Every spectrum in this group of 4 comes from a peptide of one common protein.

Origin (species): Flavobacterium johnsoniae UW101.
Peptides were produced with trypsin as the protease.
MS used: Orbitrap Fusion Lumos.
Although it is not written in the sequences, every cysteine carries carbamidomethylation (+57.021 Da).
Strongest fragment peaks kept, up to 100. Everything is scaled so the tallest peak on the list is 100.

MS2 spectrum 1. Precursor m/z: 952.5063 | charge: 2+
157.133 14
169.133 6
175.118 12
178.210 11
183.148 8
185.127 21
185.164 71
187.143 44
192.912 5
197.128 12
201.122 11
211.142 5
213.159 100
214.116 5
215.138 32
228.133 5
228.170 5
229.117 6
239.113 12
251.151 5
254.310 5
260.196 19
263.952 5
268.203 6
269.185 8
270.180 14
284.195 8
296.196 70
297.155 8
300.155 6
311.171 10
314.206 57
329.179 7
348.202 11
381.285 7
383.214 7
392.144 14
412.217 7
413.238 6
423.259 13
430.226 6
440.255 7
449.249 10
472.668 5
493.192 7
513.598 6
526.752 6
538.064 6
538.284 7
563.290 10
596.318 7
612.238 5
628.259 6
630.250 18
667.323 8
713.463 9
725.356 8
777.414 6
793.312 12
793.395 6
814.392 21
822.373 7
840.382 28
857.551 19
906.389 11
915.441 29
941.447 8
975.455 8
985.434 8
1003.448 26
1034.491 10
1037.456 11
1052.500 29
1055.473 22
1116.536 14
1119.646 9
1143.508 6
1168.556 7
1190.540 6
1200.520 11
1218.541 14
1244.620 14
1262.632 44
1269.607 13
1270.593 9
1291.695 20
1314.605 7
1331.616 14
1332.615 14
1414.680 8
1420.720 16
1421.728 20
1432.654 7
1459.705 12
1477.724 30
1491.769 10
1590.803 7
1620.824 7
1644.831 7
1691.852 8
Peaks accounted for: 260.196 y2 +IK; 423.259 y3 +Y; 538.284 y4 +D; 667.323 y5 +E; 814.392 y6 +F; 915.441 y7 +T; 1052.500 y8 +H; 526.752 y8^2+; 1262.632 y10 +PL; 1420.720 y12 +GT; 1477.724 y13 +G; 1590.803 y14 +I; 1691.852 y15 +T; 213.159 b2 +VL; 314.206 b3 +T; 1644.831 b15; 1034.491 y8-18; 1244.620 y10-18; 1459.705 y13-18; 296.196 b3-18; 185.164 a2; 183.148 PL-28 internal; 187.143 LT-28 internal; 197.128 LT-18 internal; 211.142 PL internal; 215.138 LT internal; 228.133 IGG internal; 239.113 HT internal; 251.151 LH internal; 329.179 TIGG internal; 348.202 PLH internal; 392.144 FED internal; 449.249 TPLH internal; 493.192 TFED internal; 596.318 PLHTF internal; 725.356 PLHTFE internal; 1421.728 y12 isotope
Candidate peptides:
1. VLTIGGTPLHTFEDYIK | 99%

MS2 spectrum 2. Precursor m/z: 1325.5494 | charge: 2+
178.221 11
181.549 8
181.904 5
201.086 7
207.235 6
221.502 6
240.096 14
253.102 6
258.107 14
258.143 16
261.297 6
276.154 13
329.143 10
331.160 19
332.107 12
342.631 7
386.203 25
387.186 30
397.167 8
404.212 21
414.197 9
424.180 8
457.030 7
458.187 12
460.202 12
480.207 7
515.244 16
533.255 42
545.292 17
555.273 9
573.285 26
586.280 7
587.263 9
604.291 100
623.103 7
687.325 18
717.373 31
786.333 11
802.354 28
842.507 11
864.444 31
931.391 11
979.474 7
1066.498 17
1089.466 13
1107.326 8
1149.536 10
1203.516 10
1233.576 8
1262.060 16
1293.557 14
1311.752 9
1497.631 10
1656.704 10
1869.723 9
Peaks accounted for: 276.154 y2 +EK; 404.212 y3 +Q; 533.255 y4 +E; 604.291 y5 +A; 717.373 y6 +I; 864.444 y7 +F; 979.474 y8 +D; 1066.498 y9 +S; 331.160 b3 +KSD; 460.202 b4 +E; 573.285 b5 +I; 687.325 b6 +N; 802.354 b7 +D; 931.391 b8 +E; 1089.466 b10 +GT; 1203.516 b11 +N; 258.143 y2-18; 386.203 y3-18; 387.186 y3-17; 515.244 y4-18; 586.280 y5-18; 587.263 y5-17; 1149.536 y10-64; 555.273 b5-18; 545.292 a5; 1293.557 p-64^2+; 201.086 AE internal; 240.096 EQ-18 internal; 258.107 EQ internal; 329.143 AEQ internal; 332.107 SDE internal; 458.187 AEQE internal
Candidate peptides:
1. KSDEINDEGTNSM[+15.9949]M[+15.9949]SDFIAEQEK | 99%

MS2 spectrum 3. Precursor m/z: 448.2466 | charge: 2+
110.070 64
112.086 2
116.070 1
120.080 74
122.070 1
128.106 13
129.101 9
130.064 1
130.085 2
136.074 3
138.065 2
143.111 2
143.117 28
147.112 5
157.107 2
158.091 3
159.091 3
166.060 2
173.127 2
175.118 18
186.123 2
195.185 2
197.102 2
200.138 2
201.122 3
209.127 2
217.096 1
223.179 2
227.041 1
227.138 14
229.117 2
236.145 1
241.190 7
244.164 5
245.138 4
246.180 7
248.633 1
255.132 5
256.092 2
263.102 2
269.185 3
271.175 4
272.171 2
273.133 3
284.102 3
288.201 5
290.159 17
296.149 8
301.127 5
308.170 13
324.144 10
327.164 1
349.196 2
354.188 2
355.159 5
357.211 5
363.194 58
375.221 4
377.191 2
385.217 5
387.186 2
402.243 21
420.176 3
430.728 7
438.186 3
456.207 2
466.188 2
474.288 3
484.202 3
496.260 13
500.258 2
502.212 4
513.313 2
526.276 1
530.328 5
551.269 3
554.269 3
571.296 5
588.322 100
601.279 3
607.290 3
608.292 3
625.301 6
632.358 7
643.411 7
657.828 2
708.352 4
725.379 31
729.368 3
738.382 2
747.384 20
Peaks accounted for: 175.118 y1 +R; 288.201 y2 +I; 402.243 y3 +N; 588.322 y4 +W; 725.379 y5 +H; 363.194 y5^2+; 308.170 b3 +GIH; 608.292 b5 +WN; 157.107 y1-18; 158.091 y1-17; 271.175 y2-17; 385.217 y3-17; 571.296 y4-17; 708.352 y5-17; 290.159 b3-18; 143.117 a2; 273.133 WN-28 internal; 296.149 HW-28 internal; 301.127 WN internal; 324.144 HW internal; 438.186 HWN internal; 551.269 IHWN internal; 110.070 immonium H; 112.086 immonium R-17; 159.091 immonium W
Candidate peptides:
1. GIHWNIR | 99%

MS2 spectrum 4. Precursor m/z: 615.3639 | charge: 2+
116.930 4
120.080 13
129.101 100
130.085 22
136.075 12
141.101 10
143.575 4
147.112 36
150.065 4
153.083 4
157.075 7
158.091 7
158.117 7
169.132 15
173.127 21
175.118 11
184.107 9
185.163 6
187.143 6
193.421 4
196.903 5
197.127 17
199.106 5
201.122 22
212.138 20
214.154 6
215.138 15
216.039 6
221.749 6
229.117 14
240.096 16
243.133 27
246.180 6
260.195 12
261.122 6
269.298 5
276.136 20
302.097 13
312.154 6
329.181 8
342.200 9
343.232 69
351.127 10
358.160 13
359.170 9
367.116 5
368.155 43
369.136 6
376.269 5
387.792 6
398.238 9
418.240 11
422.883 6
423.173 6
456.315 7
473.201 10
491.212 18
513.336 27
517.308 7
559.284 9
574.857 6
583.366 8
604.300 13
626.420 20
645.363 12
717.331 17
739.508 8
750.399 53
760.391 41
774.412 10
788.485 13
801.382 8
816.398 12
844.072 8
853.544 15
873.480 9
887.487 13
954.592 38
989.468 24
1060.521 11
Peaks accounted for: 147.112 y1 +K; 246.180 y2 +V; 343.232 y3 +P; 456.315 y4 +L; 513.336 y5 +G; 626.420 y6 +L; 739.508 y7 +I; 853.544 y8 +N; 954.592 y9 +T; 276.136 b2 +M[+15.9949]K; 774.412 b7; 129.101 y1-18; 130.085 y1-17; 212.138 b2-64; 359.170 b3-18; 583.366 p-64^2+; 329.181 TNI internal; 398.238 NILG internal
Candidate peptides:
1. M[+15.9949]KTNILGLPVK | 99%

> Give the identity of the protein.
Ferritin, Dps family protein (Fjoh_4766, A5FAK1).

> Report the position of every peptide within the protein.
MKTNILGLPVK (1-11), GIHWNIR (36-42), VLTIGGTPLHTFEDYIK (71-87), KSDEINDEGTNSMMSDFIAEQEK (124-146).

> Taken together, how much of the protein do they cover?
The protein has 159 residues and they cover 58 of them (36%).